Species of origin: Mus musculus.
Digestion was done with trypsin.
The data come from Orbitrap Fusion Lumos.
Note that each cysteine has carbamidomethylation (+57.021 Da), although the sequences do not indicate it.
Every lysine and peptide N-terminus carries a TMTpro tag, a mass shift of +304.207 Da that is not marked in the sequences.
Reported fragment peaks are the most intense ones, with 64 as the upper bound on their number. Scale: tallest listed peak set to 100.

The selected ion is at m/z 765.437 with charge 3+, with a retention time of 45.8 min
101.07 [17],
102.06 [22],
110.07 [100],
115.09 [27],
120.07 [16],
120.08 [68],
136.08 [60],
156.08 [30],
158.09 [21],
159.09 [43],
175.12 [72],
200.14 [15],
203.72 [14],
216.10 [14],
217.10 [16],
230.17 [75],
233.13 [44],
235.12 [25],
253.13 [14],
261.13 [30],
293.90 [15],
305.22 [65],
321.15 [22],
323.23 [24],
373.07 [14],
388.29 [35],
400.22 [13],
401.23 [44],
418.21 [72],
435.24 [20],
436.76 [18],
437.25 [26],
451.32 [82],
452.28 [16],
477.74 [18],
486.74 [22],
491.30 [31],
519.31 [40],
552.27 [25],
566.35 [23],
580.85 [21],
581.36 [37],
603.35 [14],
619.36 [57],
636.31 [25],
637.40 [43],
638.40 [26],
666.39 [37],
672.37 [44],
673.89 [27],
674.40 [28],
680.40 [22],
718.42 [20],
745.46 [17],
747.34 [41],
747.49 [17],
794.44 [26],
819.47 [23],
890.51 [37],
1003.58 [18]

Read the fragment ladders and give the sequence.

Precursor neutral mass is 2293.289 Da (m/z 765.437, charge state 3+).

In the y series, reading runs from the C-terminus and begins at water plus a proton (19.018):
y1 451.32: +432.30 = K(+304.21)
y2 566.35: +115.03 = D
y4 794.44: +228.09 = a gap (could be M + P, or N + N, in either order)
Gap from the last y ion to MH+: 1499.86 = a gap that this step does not resolve

Start at 1.007 (a proton) and follow the b series from the N-terminus:
b1 491.30: +490.29 = W with the terminal +304.21
b2 619.36: +128.06 = Q
b3 718.42: +99.06 = V
b4 819.47: +101.05 = T
b5 890.51: +71.04 = A

Given the precursor mass, the b ion at 890.51 and the y ion at 794.44 break bonds that are 610.35 apart: a gap that this step does not resolve

Partial sequence: WQVTA(610.35 Da)(228.09 Da)DK.

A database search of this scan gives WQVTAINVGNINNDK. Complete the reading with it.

INVGNI weighs 610.344, for the gap of 610.35.
NN weighs 228.086, for the gap of 228.09.
Calculated mass 2293.268 Da; observed 2293.289 Da.

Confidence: very strong
Peak assignments: 101.07 is immonium Q | 159.09 is immonium W | 305.22 is tag ion | 451.32 is y1 | 491.30 is b1 | 566.35 is y2 | 619.36 is b2 | 718.42 is b3 | 794.44 is y4 | 819.47 is b4 | 890.51 is b5